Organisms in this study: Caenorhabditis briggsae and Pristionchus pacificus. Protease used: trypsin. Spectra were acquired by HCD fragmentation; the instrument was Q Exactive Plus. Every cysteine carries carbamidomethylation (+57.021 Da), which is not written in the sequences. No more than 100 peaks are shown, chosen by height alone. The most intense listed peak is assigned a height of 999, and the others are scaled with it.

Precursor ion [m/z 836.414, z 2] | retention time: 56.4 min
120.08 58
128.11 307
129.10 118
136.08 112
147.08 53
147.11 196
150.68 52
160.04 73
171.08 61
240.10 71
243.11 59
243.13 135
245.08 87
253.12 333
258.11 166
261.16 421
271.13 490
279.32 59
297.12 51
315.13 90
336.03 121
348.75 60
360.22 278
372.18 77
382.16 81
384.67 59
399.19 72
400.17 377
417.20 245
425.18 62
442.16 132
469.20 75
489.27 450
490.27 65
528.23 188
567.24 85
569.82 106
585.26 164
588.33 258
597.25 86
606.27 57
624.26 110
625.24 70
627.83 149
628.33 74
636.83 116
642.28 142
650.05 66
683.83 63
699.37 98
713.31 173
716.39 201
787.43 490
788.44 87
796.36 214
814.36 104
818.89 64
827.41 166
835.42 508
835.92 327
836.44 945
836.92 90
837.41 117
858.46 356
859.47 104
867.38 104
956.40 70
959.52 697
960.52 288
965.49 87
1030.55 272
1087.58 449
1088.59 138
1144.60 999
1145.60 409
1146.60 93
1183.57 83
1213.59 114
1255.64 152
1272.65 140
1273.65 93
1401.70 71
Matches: {"[Acetyl]-LDEQGGATAAQVEVNK": "75%", "none of these": "25%"}
Assignments:
mz,ion
128.11,a1
129.10,y1-H2O
147.11,y1
240.10,internal EQ-H2O
243.11,internal QGG
243.13,a2
245.08,internal DE
253.12,b2-H2O
258.11,internal EQ
261.16,y2
271.13,b2
297.12,internal EQG-H2O
315.13,internal EQG
360.22,y3
372.18,a3
382.16,b3-H2O
400.17,b3
489.27,y4
490.27,y4 iso1
528.23,b4
567.24,b5-H2O
585.26,b5
588.33,y5
624.26,b6-H2O
625.24,b6-NH3
627.83,y13-H2O 2+
628.33,y13-H2O 2+ iso1
636.83,y13 2+
642.28,b6
699.37,y6-NH3
713.31,b7
716.39,y6
787.43,y7
796.36,b8-H2O
814.36,b8
827.41,precursor-H2O 2+
858.46,y8
859.47,y8 iso1
867.38,b9-H2O
959.52,y9
960.52,y9 iso1
1030.55,y10
1087.58,y11
1088.59,y11 iso1
1144.60,y12
1145.60,y12 iso1
1146.60,y12 iso2
1183.57,b12
1255.64,y13-NH3
1272.65,y13
1273.65,y13 iso1
1401.70,y14